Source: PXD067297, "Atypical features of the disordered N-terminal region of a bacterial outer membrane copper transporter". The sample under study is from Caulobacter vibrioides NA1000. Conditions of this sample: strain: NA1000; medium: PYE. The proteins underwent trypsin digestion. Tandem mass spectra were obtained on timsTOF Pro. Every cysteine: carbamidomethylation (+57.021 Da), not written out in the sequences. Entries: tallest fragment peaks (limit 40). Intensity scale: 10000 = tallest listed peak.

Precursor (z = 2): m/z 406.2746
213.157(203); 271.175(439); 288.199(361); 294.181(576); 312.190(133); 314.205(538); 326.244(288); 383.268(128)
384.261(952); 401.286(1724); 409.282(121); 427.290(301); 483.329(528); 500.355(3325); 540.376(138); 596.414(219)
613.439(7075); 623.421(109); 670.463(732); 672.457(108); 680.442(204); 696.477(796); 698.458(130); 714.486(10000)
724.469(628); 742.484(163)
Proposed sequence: PTLVLLR
How sure: 99%
Calculated mass: 810.5327 Da; Error: +2.4 ppm; Backbone bonds with an ion: 5 of 6; Source protein: 2,3-bisphosphoglycerate-dependent phosphoglycerate mutase (gpmA, B8GYN6); Position in protein: 2-8; Organism: Caulobacter vibrioides; Measured neutral mass: 810.535 Da; Residues the ladder does not order: L6-R7
Marked peaks: 271.175 is y2-NH3; 288.199 is y2; 294.181 is b3-H2O; 312.190 is b3; 314.205 is int(TLV); 326.244 is int(LVL); 384.261 is y3-NH3; 401.286 is y3; 427.290 is int(TLVL); 483.329 is y4-NH3; 500.355 is y4; 596.414 is y5-NH3; 613.439 is y5; 696.477 is y6-H2O; 714.486 is y6